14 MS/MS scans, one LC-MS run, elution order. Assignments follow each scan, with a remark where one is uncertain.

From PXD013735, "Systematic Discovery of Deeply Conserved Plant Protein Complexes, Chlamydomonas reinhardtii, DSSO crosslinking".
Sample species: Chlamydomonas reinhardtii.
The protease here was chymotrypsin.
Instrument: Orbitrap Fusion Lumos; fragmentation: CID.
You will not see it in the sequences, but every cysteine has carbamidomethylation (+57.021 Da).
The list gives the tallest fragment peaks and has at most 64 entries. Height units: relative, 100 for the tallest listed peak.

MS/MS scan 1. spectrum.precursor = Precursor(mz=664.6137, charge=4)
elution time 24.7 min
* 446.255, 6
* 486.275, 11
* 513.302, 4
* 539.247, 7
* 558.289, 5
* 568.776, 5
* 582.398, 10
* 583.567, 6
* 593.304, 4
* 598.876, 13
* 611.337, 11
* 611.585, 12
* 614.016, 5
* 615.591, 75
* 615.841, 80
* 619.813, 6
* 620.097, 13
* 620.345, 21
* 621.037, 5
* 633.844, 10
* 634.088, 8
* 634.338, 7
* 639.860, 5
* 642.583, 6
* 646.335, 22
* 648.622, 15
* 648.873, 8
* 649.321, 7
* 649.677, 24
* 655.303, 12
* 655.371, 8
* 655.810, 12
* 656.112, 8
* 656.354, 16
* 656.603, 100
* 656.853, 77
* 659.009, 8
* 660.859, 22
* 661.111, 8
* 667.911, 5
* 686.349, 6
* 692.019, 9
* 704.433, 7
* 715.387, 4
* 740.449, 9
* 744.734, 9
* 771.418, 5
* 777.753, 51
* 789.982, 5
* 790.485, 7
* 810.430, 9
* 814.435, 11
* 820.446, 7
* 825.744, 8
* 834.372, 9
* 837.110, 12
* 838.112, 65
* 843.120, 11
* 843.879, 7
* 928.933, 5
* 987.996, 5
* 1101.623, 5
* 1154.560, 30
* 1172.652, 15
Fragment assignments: 582.398 y5, 740.449 y13^2, 789.982 y14^2 +V, 614.016 y16^3 +NM[+15.9949], 843.120 y23^3, 513.302 b5, 539.247 b10^2, 987.996 b18^2, 692.019 b19^3 +V, 837.110 b23^3, 790.485 y14^2+i
Peptide matches:
- KAEAISSENM[+15.9949]VLNEKGEKVPLPKK (prob. 90%)
PTMs: oxidation on M10
Formula: C115H199N31O38S
Calculated mass: 2654.4313 Da
Precursor mass error: -2.1 ppm
Backbone bonds with an ion: 8 of 23
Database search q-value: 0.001
From protein: ATP synthase subunit beta, mitochondrial (ATP2, P38482)

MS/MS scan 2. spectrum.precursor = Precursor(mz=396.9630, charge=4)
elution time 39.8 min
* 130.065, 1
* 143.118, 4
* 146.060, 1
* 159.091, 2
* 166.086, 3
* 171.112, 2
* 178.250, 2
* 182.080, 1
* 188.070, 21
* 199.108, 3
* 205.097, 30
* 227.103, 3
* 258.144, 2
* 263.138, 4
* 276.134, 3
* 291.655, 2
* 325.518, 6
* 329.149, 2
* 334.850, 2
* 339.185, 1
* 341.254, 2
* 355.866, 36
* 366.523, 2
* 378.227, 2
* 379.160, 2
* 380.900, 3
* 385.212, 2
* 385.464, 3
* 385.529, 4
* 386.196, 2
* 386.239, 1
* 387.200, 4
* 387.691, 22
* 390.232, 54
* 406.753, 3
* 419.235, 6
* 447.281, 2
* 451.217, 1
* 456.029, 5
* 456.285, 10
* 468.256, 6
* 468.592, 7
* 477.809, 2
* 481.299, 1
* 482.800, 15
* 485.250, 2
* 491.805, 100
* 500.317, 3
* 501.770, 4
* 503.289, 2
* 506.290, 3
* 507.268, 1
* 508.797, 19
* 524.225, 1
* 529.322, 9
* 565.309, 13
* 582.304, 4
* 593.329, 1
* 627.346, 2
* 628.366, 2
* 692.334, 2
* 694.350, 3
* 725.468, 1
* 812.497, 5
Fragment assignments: none
Peptide matches: no reliable match

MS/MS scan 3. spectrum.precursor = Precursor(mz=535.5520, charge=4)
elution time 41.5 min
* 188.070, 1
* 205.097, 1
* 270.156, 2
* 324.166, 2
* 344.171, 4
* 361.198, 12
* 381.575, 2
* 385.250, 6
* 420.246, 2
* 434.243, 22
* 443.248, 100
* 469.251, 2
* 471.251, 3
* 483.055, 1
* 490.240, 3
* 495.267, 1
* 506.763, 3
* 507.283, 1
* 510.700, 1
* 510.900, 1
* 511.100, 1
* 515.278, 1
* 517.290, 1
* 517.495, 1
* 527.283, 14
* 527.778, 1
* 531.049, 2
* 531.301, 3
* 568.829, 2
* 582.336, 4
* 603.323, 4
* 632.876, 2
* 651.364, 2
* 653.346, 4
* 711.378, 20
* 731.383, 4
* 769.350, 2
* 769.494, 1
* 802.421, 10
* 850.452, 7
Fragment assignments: 731.383 y7, 568.829 b10^2, 632.876 b11^2 +K, 531.049 p-H2O^4, 531.301 p-NH3^4
Peptide matches:
- GRLRSPENIIKGSEGKVEGL (prob. 60%)
- something else (prob. 40%)

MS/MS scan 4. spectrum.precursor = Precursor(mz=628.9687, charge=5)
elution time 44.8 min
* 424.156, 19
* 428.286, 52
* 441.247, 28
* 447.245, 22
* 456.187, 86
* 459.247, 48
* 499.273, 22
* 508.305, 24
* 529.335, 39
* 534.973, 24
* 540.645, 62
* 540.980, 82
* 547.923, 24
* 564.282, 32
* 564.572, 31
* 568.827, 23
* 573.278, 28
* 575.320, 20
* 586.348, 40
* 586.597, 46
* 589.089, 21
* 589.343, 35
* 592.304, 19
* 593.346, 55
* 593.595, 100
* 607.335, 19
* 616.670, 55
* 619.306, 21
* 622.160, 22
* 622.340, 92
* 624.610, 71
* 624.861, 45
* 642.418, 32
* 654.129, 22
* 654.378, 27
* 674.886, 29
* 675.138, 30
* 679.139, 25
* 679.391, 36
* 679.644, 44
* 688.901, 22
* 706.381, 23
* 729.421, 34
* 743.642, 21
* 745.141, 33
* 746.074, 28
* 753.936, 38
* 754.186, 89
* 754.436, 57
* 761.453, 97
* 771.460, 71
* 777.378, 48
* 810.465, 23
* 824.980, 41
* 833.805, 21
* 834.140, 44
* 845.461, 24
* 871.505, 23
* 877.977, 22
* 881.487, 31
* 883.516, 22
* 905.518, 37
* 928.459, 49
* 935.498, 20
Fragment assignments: 428.286 y4, 529.335 y5 +T, 642.418 y6 +I, 771.460 y7 +E, 761.453 y15^2, 575.320 b10^2, 624.861 b11^2 +V, 688.901 b12^2 +K, 810.465 b15^2 +GSV, 540.645 b15^3, 833.805 b24^3, 871.505 b25^3 +I, 754.436 y7-NH3, 540.980 b15^3+i, 834.140 b24^3+i
Peptide matches:
- KVDTERHALVVKGSVPGKVGNVVEITPAKL (prob. 90%)
PTMs: none
Formula: C140H242N40O41
Calculated mass: 3139.8081 Da
Precursor mass error: -0.3 ppm
Backbone bonds with an ion: 8 of 29
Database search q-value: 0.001
From protein: Large ribosomal subunit protein uL3c (CHLRE_48g761197v5, A8JE35)

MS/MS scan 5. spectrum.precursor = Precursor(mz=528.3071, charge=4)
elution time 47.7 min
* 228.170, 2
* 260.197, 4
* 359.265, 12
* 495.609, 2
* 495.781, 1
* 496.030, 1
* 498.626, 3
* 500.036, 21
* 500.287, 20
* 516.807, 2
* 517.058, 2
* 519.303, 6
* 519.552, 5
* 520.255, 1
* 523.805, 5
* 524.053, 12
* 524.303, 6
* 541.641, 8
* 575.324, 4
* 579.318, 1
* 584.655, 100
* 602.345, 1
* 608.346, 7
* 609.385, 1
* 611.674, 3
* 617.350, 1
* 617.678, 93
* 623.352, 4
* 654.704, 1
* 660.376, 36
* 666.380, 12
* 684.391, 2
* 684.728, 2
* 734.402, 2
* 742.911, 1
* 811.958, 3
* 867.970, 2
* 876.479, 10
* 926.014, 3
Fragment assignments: 260.197 y2 +KL, 359.265 y3 +V, 617.350 y5 +EE, 742.911 y13^2, 495.609 y13^3, 498.626 b13^3, 811.958 b14^2 +E, 541.641 b14^3, 876.479 b15^2 +E, 584.655 b15^3, 926.014 b16^2 +V, 617.678 b16^3, 660.376 b17^3 +K, 609.385 b5-NH3, 867.970 b15-NH3^2, 523.805 p-H2O^4, 524.053 p-NH3^4, 228.170 VK internal, 524.303 p-NH3^4+i
Peptide matches:
- RRSLLPQTSRNALEEVKL (prob. 90%)
PTMs: none
Formula: C90H160N30O28
Calculated mass: 2109.2018 Da
Precursor mass error: -1.2 ppm
Backbone bonds with an ion: 6 of 17
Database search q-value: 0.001

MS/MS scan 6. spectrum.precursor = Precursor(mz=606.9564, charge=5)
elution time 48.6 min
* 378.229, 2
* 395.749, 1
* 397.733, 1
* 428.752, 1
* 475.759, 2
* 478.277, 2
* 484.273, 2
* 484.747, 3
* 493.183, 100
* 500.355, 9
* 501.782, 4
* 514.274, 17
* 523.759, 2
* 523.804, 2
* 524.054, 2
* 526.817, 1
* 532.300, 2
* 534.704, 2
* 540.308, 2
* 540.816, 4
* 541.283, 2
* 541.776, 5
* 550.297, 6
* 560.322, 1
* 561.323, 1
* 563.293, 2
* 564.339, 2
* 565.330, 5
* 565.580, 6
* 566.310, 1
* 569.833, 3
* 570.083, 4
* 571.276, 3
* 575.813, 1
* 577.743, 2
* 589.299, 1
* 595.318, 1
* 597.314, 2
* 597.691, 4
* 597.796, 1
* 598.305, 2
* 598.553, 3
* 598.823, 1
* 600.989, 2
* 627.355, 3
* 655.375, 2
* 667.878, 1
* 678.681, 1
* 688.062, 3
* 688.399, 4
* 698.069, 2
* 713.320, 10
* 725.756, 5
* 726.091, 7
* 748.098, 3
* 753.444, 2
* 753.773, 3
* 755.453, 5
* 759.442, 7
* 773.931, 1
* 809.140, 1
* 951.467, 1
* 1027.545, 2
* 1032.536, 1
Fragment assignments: 478.277 y4, 395.749 y7^2 +ALK, 688.062 y19^3, 725.756 y20^3 +L, 759.442 y21^3 +T, 627.355 b6, 755.453 b7 +K, 378.229 b7^2, 428.752 b8^2 +T, 809.140 b23^3, 688.399 y19^3+i, 726.091 y20^3+i
Peptide matches:
- TVRNVGKTLVTRTQGTKIASEALKGRVF (prob. 90%)
PTMs: none
Formula: C132H232N42O39
Calculated mass: 3029.7462 Da
Precursor mass error: -0.2 ppm
Backbone bonds with an ion: 7 of 27
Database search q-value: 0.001
From protein: Small ribosomal subunit protein eS1 (CHLREDRAFT_168484, A8HS48)

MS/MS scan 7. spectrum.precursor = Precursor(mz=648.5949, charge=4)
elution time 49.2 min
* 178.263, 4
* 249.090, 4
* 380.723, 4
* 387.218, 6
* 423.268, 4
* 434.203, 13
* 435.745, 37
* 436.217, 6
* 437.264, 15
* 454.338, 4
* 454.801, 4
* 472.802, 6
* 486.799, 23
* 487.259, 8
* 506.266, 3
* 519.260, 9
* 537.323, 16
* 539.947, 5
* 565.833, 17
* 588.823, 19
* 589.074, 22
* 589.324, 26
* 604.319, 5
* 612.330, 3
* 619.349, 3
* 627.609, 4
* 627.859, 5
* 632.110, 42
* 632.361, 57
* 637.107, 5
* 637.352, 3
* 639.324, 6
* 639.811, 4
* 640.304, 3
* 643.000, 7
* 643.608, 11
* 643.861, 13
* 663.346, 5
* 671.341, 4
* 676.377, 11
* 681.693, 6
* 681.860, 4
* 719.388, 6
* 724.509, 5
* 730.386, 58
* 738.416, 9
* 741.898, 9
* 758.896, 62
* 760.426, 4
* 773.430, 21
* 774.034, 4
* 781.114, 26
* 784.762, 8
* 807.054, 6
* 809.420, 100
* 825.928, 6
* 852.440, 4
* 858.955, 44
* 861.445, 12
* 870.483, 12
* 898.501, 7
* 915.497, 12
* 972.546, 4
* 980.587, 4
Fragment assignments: 676.377 y5, 773.430 y6 +P, 387.218 y6^2, 870.483 y7 +P, 435.745 y7^2, 663.346 y12^2, 681.693 y18^3, 719.388 y19^3 +L, 784.762 y21^3 +PV, 588.823 y21^4, 436.217 b4, 825.928 b15^2, 861.445 b16^2 +A, 434.203 y3-NH3, 852.440 b16-H2O^2, 589.074 y21^4+i, 589.324 y21^4+2i
Peptide matches:
- [-17.0265]-QQPVLKKAFQDDTPAAPPPKREF (prob. 90%)
PTMs: cyclisation to pyroglutamate on the N-terminus
Formula: C119H183N31O34
Calculated mass: 2590.3544 Da
Precursor mass error: -1.5 ppm
Backbone bonds with an ion: 8 of 22
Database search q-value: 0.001
From protein: Cytochrome b6-f complex subunit petO, chloroplastic (PETO, Q9LLC6)

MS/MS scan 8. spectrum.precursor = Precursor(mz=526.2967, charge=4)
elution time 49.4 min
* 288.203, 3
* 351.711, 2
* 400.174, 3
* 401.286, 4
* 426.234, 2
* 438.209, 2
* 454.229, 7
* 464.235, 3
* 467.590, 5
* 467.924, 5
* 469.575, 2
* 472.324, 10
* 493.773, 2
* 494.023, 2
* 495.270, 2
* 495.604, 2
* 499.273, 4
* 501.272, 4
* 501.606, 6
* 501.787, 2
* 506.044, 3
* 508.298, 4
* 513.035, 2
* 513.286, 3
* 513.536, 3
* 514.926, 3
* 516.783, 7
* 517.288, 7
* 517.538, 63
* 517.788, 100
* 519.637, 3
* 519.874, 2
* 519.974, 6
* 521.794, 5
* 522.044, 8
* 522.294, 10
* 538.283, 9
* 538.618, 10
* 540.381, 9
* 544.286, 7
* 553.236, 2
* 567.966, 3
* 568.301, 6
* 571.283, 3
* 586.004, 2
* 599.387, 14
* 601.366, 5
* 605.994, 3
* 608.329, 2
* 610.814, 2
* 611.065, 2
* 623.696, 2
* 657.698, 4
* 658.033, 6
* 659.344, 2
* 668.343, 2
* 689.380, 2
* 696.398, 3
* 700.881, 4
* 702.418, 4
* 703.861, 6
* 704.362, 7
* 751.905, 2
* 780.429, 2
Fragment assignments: 288.203 y2 +RL, 401.286 y3 +I, 472.324 y4 +A, 601.366 y5 +E, 702.418 y6 +T, 351.711 y6^2, 700.881 b14^2, 467.590 b14^3, 501.272 b15^3 +T, 544.286 b16^3 +E, 567.966 b17^3 +A, 657.698 b19^3 +IR, 521.794 p-H2O^4, 522.044 p-NH3^4, 467.924 b14^3+i, 501.606 b15^3+i, 522.294 p-NH3^4+i, 568.301 b17^3+i, 658.033 b19^3+i
Peptide matches:
- DTIVKVKGGGLM[+15.9949]GQTEAIRL (prob. 90%)
PTMs: oxidation on M12
Formula: C90H160N26O29S
Calculated mass: 2101.1565 Da
Precursor mass error: +0.6 ppm
Backbone bonds with an ion: 6 of 19
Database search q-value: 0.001
From protein: Small ribosomal subunit protein uS9c (rps9, O20029)

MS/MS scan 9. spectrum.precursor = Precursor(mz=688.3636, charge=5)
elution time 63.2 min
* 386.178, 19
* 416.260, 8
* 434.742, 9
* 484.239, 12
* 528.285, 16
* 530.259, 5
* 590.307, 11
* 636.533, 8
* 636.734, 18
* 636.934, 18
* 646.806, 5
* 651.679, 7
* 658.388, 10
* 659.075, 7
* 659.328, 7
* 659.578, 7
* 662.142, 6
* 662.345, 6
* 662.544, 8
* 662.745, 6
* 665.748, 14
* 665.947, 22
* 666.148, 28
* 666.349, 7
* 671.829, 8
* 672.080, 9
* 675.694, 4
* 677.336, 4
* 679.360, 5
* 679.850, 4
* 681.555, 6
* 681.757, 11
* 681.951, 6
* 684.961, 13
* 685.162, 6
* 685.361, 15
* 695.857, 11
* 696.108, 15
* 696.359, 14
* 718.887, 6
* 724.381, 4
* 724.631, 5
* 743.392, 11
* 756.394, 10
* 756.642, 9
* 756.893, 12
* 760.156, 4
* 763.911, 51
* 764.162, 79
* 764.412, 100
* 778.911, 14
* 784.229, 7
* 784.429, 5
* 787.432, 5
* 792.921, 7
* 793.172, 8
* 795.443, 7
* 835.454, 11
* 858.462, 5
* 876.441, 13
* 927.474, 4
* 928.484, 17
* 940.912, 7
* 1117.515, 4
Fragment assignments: 416.260 y3 +RQL, 658.388 y5 +LE, 787.432 y6 +E, 858.462 y7 +A, 743.392 y13^2, 778.911 y14^2 +A, 835.454 y15^2 +L, 928.484 y17^2 +GE, 662.345 y18^3 +E, 386.178 b3 +NRD, 927.474 b9, 528.285 b15^3, 590.307 b17^3 +GE, 651.679 b19^3 +LA, 718.887 b14-NH3^2, 876.441 b17-NH3^2, 684.961 p-NH3^5, 685.162 p-NH3^5+i, 685.361 p-NH3^5+2i
Peptide matches:
- NRDVGAARSRISGLEGELAAQRASNAELERQL (prob. 90%)
PTMs: none
Formula: C140H241N51O50
Calculated mass: 3436.7883 Da
Precursor mass error: -2.0 ppm
Backbone bonds with an ion: 11 of 31
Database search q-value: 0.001
From protein: Uncharacterized protein (CHLRE_06g278255v5, A0A2K3DPC8)

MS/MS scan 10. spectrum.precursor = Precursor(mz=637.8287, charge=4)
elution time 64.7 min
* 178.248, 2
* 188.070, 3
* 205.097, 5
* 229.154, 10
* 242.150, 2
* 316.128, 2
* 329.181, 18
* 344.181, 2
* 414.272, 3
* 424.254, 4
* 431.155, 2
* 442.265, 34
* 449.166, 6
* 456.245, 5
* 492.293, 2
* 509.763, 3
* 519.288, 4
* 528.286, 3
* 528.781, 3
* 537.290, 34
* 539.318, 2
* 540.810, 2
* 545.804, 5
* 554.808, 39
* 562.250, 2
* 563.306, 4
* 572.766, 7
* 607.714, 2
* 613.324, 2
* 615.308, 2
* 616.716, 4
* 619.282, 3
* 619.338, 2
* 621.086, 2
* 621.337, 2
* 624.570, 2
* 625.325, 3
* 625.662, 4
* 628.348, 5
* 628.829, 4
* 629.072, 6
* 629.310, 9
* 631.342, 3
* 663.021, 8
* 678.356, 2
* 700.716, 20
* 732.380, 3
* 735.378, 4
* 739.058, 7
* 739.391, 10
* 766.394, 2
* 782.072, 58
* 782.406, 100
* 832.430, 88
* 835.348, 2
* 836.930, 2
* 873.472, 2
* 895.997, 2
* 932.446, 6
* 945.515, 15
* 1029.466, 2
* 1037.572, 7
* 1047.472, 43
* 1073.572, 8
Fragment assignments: 205.097 y1 +W, 449.166 y3 +DE, 562.250 y4 +L, 836.930 y15^2, 509.763 b10^2, 625.325 b18^3, 663.021 b19^3 +L, 700.716 b20^3 +L, 739.058 b21^3 +D, 782.072 b22^3 +E, 316.128 y2-H2O, 431.155 y3-H2O, 625.662 b18^3+i, 739.391 b21^3+i, 782.406 b22^3+i
Peptide matches:
- KVEFSEGVAAPKNKESTALLDEW (prob. 90%)
PTMs: none
Formula: C114H178N28O38
Calculated mass: 2547.2857 Da
Precursor mass error: +0.0 ppm
Backbone bonds with an ion: 7 of 22
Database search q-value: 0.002

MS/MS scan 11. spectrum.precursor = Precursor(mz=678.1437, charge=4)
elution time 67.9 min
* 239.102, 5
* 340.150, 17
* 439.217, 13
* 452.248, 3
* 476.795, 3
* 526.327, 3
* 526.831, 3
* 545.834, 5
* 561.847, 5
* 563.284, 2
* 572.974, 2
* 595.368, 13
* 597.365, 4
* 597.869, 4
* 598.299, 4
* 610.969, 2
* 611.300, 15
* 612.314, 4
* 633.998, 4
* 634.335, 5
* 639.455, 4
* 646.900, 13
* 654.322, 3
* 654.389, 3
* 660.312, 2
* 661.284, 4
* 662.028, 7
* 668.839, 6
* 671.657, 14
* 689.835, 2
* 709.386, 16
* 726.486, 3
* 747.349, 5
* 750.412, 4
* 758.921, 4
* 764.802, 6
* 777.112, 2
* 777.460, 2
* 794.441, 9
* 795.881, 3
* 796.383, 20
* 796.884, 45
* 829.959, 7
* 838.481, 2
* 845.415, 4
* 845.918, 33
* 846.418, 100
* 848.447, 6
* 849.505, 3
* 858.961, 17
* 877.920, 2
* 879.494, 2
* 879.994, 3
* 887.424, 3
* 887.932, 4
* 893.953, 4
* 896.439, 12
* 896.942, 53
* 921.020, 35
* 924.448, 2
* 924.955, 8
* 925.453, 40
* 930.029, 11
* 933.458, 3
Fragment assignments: 452.248 y4, 750.412 y7 +GQL, 709.386 y13^2, 758.921 y14^2 +V, 794.441 y15^2 +A, 829.959 y16^2 +A, 879.494 y17^2 +V, 662.028 y19^3 +PE, 639.455 b6, 726.486 b7 +S, 476.795 b9^2 +PE, 526.327 b10^2 +V, 561.847 b11^2 +A, 597.365 b12^2 +A, 646.900 b13^2 +V, 526.831 b10^2+i, 597.869 b12^2+i, 879.994 y17^2+i
Peptide matches:
- AKKVLVSPEVAAVPLKDVDGQLASKF (prob. 90%)
PTMs: none
Formula: C124H209N31O36
Calculated mass: 2708.5477 Da
Precursor mass error: -0.7 ppm
Backbone bonds with an ion: 9 of 25
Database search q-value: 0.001

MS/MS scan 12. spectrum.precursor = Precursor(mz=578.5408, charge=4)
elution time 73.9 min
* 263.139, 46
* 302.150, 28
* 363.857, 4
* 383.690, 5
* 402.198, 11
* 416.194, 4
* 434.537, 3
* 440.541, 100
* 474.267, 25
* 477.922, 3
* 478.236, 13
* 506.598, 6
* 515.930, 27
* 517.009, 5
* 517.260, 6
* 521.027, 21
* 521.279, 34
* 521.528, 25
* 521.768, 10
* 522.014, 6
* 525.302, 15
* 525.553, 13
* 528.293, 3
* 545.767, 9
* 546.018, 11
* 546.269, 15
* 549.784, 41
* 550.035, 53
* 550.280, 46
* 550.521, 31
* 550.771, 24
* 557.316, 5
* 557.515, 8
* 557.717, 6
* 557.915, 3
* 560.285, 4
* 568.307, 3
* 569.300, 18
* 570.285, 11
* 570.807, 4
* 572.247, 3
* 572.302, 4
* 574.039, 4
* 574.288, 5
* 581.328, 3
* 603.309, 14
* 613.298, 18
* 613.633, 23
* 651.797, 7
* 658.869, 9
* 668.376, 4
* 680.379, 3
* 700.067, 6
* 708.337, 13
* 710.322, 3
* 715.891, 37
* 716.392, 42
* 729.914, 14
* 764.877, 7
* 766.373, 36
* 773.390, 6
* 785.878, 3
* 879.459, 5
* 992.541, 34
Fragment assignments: 474.267 y4, 603.309 y5 +E, 766.373 y6 +Y, 383.690 y6^2, 879.459 y7 +I, 992.541 y8 +L, 521.027 y17^4, 549.784 y18^4 +D, 402.198 b10^3, 440.541 b11^3 +D, 478.236 b12^3 +L, 773.390 b13^2 +I, 515.930 b13^3, 570.285 b14^3 +Y, 613.298 b15^3 +E, 651.797 b11-NH3^2, 708.337 b12-NH3^2, 764.877 b13-NH3^2, 574.039 p-H2O^4, 574.288 p-NH3^4, 521.279 y17^4+i, 521.528 y17^4+2i, 550.035 y18^4+i, 613.633 b15^3+i
Peptide matches:
- DDRSVRDRGFDLIYEARDL (prob. 90%)
PTMs: none
Formula: C98H155N31O34
Calculated mass: 2310.1353 Da
Precursor mass error: -0.5 ppm
Backbone bonds with an ion: 8 of 18
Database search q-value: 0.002
From protein: Oxygen-evolving enhancer protein 3, chloroplastic (PSBQ, P12852)

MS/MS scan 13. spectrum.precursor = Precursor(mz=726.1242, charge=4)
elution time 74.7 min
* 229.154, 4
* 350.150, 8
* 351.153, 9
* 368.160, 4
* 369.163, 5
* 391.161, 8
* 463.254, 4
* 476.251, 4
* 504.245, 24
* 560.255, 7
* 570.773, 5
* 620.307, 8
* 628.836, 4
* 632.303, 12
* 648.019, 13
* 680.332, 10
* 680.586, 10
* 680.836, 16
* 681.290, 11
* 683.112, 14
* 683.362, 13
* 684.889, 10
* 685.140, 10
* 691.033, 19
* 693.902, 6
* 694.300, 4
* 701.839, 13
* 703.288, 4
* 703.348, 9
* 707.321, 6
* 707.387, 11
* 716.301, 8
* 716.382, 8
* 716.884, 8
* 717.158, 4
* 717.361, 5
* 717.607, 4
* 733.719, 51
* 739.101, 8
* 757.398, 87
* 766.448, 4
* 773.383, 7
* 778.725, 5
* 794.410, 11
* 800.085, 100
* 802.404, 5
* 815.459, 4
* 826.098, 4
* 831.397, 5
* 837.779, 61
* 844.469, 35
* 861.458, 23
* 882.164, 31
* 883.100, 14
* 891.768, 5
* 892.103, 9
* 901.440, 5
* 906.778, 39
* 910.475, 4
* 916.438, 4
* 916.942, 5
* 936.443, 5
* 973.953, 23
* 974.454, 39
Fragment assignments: 648.019 y16^3, 691.033 y17^3 +E, 733.719 y18^3 +Q, 757.398 y19^3 +A, 800.085 y20^3 +Q, 837.779 y21^3 +L, 861.458 y22^3 +A, 910.475 y23^3 +F, 683.112 y23^4, 391.161 b4, 504.245 b5 +L, 632.303 b6 +Q, 831.397 b8 +AQ, 684.889 y12-NH3^2, 476.251 a5, 683.362 y23^4+i
Peptide matches:
- GDFALQAQEPCWITSRQIEAGRRVL (prob. 90%)
PTMs: only the fixed ones
Formula: C126H201N39O38S
Calculated mass: 2900.4715 Da
Precursor mass error: -1.3 ppm
Backbone bonds with an ion: 8 of 24
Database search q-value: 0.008
From protein: Large ribosomal subunit protein uL16c (rpl16, P05726)

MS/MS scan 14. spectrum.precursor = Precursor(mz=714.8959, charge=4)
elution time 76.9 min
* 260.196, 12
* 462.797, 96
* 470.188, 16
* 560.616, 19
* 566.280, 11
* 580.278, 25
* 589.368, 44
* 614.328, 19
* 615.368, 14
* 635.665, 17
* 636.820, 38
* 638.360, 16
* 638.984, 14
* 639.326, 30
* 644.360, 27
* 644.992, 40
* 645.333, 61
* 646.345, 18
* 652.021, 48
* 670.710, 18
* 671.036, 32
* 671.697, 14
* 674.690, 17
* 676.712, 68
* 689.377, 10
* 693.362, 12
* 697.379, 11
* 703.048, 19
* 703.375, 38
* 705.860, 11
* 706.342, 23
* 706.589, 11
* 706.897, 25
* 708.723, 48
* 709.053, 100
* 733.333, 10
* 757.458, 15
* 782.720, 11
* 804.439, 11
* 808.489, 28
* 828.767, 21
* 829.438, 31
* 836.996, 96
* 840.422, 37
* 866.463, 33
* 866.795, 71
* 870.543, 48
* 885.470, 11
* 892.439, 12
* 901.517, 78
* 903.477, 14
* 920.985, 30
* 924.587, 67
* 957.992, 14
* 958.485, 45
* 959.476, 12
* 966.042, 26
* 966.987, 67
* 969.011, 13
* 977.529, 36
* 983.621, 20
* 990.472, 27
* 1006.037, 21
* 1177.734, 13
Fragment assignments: 260.196 y2 +KL, 924.587 y8, 462.797 y8^2, 1177.734 y11 +PGV, 589.368 y11^2, 840.422 b14^2, 560.616 b14^3, 966.987 b17^2 +PGV, 644.992 b17^3, 828.767 b22^3, 866.463 b23^3 +I, 957.992 b17-H2O^2, 958.485 b17-NH3^2, 866.795 b23^3+i
Peptide matches:
- QAEKDFNLKEHPEIPGVPNLQVIKL (prob. 60%)
- something else (prob. 40%)